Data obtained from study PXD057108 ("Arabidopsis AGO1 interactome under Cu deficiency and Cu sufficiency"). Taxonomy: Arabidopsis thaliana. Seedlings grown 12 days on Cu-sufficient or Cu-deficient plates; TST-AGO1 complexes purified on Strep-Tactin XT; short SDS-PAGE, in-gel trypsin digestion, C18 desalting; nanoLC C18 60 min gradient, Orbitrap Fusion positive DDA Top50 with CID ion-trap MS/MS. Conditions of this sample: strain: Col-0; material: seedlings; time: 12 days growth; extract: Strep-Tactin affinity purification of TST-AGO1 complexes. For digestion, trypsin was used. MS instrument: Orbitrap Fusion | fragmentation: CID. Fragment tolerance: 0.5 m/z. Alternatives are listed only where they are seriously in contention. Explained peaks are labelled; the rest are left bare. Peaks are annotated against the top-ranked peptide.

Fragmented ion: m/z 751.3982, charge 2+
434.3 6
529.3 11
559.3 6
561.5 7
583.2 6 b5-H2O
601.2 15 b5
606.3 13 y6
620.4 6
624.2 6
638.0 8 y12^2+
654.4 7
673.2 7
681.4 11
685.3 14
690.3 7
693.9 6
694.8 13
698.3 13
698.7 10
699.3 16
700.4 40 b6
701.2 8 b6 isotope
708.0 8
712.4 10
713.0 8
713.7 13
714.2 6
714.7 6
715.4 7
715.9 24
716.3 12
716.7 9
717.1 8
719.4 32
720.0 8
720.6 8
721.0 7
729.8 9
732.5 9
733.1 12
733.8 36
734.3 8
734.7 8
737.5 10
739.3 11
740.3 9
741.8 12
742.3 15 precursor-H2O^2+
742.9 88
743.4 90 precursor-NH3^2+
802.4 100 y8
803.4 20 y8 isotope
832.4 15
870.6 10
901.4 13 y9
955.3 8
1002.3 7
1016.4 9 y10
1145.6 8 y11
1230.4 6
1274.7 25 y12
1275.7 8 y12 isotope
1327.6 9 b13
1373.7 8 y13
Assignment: KVEEDVPVSSGISR (confident, 99%)
Calculated monoisotopic mass: 1500.7784 Da
Error: +2.3 ppm
Share of listed intensity explained: 41%
Bond coverage: 8 of 13
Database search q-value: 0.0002